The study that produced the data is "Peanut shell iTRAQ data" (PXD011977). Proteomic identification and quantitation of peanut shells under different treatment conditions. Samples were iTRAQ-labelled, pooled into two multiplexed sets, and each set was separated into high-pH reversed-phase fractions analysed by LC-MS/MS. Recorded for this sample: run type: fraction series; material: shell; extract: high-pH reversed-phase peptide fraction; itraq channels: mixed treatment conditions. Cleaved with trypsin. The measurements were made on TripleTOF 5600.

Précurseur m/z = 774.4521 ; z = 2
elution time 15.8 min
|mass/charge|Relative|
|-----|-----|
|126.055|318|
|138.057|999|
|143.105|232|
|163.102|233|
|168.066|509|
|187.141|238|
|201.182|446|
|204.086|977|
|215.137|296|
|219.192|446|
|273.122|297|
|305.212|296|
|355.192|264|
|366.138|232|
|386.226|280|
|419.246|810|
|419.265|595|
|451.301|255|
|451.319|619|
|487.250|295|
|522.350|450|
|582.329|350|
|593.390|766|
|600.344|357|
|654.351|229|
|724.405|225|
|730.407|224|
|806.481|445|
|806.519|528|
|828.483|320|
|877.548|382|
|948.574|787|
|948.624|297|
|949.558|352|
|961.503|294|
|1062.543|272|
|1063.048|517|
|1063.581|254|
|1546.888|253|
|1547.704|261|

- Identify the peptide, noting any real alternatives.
  TISANIAANVAAK(+304.21)
Conf.: confident

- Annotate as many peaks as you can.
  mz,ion
187.141,a2
215.137,b2
305.212,whole tag
355.192,b4-H2O
451.319,y1
487.250,b5
522.350,y2
582.329,b6-H2O
593.390,y3
600.344,b6
654.351,b7-NH3
724.405,b8-H2O
806.519,y5
877.548,y6
948.574,y7

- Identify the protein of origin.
  Malic enzyme (Ahy_A05g023259, A0A445D2W2), residues 561 to 573 (other genes whose proteins hold it: 1).

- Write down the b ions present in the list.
  b2, b5 and b6.